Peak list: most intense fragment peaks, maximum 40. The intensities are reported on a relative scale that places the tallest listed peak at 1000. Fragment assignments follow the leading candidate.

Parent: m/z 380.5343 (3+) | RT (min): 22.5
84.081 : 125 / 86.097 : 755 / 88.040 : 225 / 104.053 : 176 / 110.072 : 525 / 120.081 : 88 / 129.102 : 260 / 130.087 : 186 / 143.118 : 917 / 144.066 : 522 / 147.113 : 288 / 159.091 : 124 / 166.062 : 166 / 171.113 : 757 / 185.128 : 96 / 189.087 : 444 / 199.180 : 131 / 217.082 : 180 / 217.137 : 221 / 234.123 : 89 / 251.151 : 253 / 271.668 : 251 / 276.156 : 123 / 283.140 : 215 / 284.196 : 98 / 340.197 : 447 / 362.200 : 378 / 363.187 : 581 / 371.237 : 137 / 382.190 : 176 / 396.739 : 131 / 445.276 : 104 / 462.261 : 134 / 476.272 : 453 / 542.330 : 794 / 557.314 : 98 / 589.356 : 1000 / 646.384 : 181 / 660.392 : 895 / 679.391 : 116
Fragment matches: 147.113 y1 +K, 445.276 y4 +GQL, 542.330 y5 +P, 271.668 y5^2, 679.391 y6 +H, 340.197 y6^2, 396.739 y7^2 +I, 462.261 y8^2 +M, 217.082 b2 +DT, 129.102 y1-H2O, 130.087 y1-NH3, 88.040 a1, 189.087 a2, 283.140 PGQ internal, 382.190 MIH internal, 84.081 K-NH3 immonium, 86.097 L/I immonium, 104.053 M immonium, 110.072 H immonium
Top candidate: DTMIHPGQLK
Confidence: confident
Intensity explained: 43%; Bond coverage: 6 of 9; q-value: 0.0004; Organism: Psylliodes chrysocephalus

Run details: The sample was obtained from Psylliodes chrysocephalus. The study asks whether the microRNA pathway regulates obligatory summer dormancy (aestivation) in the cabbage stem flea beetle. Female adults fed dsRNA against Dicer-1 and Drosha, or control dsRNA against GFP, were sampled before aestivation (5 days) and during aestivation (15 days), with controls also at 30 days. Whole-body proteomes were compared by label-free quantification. The sample: material: whole body, adult females (pool of 4). Digestion protease: trypsin. Mass spectrometer: Q Exactive. Fragmentation method: HCD.